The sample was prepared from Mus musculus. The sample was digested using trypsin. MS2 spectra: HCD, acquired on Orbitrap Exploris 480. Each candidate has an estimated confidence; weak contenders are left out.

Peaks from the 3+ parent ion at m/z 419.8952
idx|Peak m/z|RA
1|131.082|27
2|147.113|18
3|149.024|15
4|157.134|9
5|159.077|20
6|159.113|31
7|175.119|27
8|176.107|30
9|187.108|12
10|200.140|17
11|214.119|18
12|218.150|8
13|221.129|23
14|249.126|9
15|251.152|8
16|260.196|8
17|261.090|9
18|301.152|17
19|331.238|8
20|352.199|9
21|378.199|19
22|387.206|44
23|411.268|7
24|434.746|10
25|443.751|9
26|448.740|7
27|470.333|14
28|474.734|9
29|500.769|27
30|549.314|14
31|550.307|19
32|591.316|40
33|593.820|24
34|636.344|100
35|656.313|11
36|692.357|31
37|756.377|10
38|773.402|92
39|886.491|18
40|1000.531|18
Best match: ASVNLHSFQVR (prob. 99%)
Modifications: none
Formula: C55H88N18O16
Calculated monoisotopic mass: 1256.6626 Da
Mass error: +1.0 ppm
Matched intensity: 66%
Backbone bonds with an ion: 8 of 10
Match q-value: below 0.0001
Taxon: Mus musculus
Stretches of unproven order: F8-V10
Peak assignments: 131.08 [a2]; 159.08 [b2]; 159.11 [internal SV-CO]; 175.12 [y1]; 187.11 [internal SV]; 214.12 [internal VN]; 251.15 [internal LH]; 301.15 [internal SVN]; 378.20 [y6-H2O(2+)]; 387.21 [y6(2+)]; 434.75 [y7-H2O(2+)]; 443.75 [y7(2+)]; 500.77 [y8(2+)]; 549.31 [y4]; 550.31 [y9(2+)]; 593.82 [y10(2+)]; 636.34 [y5]; 756.38 [y6-NH3]; 773.40 [y6]; 886.49 [y7]; 1000.53 [y8]